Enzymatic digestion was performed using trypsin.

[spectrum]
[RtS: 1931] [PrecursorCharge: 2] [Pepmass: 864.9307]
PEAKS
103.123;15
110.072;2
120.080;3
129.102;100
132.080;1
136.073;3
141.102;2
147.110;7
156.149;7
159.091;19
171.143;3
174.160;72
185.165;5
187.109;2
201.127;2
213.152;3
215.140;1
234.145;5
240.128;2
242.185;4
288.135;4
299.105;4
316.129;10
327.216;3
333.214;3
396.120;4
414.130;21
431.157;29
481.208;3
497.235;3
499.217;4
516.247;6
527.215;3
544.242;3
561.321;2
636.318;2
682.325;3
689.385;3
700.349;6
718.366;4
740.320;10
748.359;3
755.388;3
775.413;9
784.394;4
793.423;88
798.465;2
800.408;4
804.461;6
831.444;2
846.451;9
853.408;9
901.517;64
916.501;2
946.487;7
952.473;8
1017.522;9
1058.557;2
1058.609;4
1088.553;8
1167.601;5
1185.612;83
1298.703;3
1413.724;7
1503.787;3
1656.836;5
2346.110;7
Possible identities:
1) WEDLPAAEQQDIVSK	90%
Theoretical neutral mass: 1727.8366 Da; Explained intensity: 43%; Bonds covered: 11 of 14; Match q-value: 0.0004; Precursor neutral mass: 1727.847 Da
Assignments: y1-H2O = 129.102, y1 = 147.110, W immonium = 159.091, y2 = 234.145, a2 = 288.135, b2 = 316.129, y3 = 333.214, b3 = 431.157, internal-PAAEQ = 497.235, a4 = 516.247, b4 = 544.242, y5 = 561.321, y6 = 689.385, y7-NH3 = 800.408, y8 = 946.487, y9 = 1017.522, y10 = 1088.553, y11-H2O = 1167.601, y11 = 1185.612, y12 = 1298.703, y13 = 1413.724